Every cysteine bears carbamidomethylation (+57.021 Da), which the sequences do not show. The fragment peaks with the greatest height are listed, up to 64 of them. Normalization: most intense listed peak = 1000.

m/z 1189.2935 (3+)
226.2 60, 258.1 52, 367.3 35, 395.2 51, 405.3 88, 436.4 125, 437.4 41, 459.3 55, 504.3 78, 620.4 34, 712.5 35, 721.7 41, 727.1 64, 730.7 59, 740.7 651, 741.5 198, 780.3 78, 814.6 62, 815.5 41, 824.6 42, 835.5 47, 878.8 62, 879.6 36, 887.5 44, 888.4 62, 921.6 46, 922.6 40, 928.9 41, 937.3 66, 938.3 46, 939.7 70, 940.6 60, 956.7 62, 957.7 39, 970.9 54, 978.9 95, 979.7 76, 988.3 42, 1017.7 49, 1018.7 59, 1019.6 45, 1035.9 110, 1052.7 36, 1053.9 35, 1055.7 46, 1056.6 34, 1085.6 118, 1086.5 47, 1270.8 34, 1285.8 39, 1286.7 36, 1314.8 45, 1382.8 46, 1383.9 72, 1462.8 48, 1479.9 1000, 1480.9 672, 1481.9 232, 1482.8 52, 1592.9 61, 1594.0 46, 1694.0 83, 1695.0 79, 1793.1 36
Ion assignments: 258.1 -> b2, 405.3 -> b3, 504.3 -> b4, 740.7 -> y13^2, 921.6 -> b8-18, 937.3 -> b17^2, 939.7 -> b8, 978.9 -> b18-18^2, 1018.7 -> b9-18, 1035.9 -> b19-17^2, 1085.6 -> y9, 1086.5 -> y9 13C, 1285.8 -> y11, 1286.7 -> y11 13C, 1382.8 -> y12, 1462.8 -> y13-17, 1479.9 -> y13, 1480.9 -> y13 13C, 1592.9 -> y14, 1594.0 -> y14 13C, 1694.0 -> y15, 1695.0 -> y15 13C, 1793.1 -> y16
ID: QEFVPKPLPPPTQVSQVTLPPSLPFEAESSYR, probability 0.99
Molecular formula: C165H253N39O49; Calculated monoisotopic mass: 3564.8504 Da; Explained intensity: 60%; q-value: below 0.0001; Protein's organism: Toxoplasma gondii; Neutral mass: 3564.859 Da

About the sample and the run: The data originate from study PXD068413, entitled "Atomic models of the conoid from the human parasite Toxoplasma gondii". Species of origin: Toxoplasma gondii. The protease used was trypsin. Measurements were performed with Orbitrap Eclipse as the instrument. MS2 resolution: low (0.5 m/z tolerance).